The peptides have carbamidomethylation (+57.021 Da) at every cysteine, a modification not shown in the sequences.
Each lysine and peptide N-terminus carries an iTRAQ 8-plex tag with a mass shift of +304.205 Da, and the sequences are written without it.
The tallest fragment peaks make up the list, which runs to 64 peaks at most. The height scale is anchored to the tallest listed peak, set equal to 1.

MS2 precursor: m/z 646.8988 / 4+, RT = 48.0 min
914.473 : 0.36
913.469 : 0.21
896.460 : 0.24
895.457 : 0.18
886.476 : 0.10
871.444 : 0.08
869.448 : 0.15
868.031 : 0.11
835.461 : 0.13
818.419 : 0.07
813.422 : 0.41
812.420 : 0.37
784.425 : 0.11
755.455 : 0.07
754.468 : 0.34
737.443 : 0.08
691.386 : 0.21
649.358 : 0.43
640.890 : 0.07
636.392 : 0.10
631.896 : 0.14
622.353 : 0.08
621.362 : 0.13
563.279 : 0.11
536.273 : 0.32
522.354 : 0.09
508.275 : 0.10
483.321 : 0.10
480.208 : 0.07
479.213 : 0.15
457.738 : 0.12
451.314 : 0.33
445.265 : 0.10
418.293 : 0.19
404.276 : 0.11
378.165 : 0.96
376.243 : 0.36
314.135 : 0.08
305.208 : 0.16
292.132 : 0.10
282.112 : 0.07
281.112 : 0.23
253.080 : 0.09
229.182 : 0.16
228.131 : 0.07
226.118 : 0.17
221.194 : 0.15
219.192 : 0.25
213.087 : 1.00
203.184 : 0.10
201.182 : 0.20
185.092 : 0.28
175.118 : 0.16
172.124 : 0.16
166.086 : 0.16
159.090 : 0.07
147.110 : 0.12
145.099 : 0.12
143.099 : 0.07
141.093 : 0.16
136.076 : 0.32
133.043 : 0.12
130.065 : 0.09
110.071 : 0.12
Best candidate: IKDLTTININLTNAK
Confidence: 90%
Mods: only the fixed ones
Theoretical neutral mass: 2583.5728 Da
Mass error: -2.6 ppm
Share of listed intensity explained: 12%
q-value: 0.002
Measured neutral mass: 2583.566 Da
Fragment ions:
914.473 : 0.36 (none)
913.469 : 0.21 (none)
896.460 : 0.24 (none)
895.457 : 0.18 (none)
886.476 : 0.10 (none)
871.444 : 0.08 (none)
869.448 : 0.15 (none)
868.031 : 0.11 (b10^2+)
835.461 : 0.13 (none)
818.419 : 0.07 (none)
813.422 : 0.41 (none)
812.420 : 0.37 (none)
784.425 : 0.11 (none)
755.455 : 0.07 (none)
754.468 : 0.34 (b8^2+)
737.443 : 0.08 (y4)
691.386 : 0.21 (none)
649.358 : 0.43 (none)
640.890 : 0.07 (none)
636.392 : 0.10 (y3)
631.896 : 0.14 (b6-H2O^2+)
622.353 : 0.08 (none)
621.362 : 0.13 (none)
563.279 : 0.11 (none)
536.273 : 0.32 (none)
522.354 : 0.09 (y2)
508.275 : 0.10 (none)
483.321 : 0.10 (b3^2+)
480.208 : 0.07 (none)
479.213 : 0.15 (none)
457.738 : 0.12 (none)
451.314 : 0.33 (y1)
445.265 : 0.10 (none)
418.293 : 0.19 (b1)
404.276 : 0.11 (none)
378.165 : 0.96 (none)
376.243 : 0.36 (none)
314.135 : 0.08 (none)
305.208 : 0.16 (none)
292.132 : 0.10 (none)
282.112 : 0.07 (none)
281.112 : 0.23 (none)
253.080 : 0.09 (none)
229.182 : 0.16 (none)
228.131 : 0.07 (none)
226.118 : 0.17 (none)
221.194 : 0.15 (none)
219.192 : 0.25 (none)
213.087 : 1.00 (none)
203.184 : 0.10 (none)
201.182 : 0.20 (none)
185.092 : 0.28 (none)
175.118 : 0.16 (none)
172.124 : 0.16 (none)
166.086 : 0.16 (none)
159.090 : 0.07 (none)
147.110 : 0.12 (none)
145.099 : 0.12 (none)
143.099 : 0.07 (none)
141.093 : 0.16 (none)
136.076 : 0.32 (none)
133.043 : 0.12 (none)
130.065 : 0.09 (none)
110.071 : 0.12 (none)

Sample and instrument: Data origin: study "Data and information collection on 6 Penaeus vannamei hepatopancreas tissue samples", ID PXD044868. Sample organism: Penaeus vannamei. Sample conditions: material: hepatopancreas; treatment: white spot syndrome virus infection; time: 12 h post infection. The peptides result from digestion with trypsin. The measurements were made on Q Exactive HF.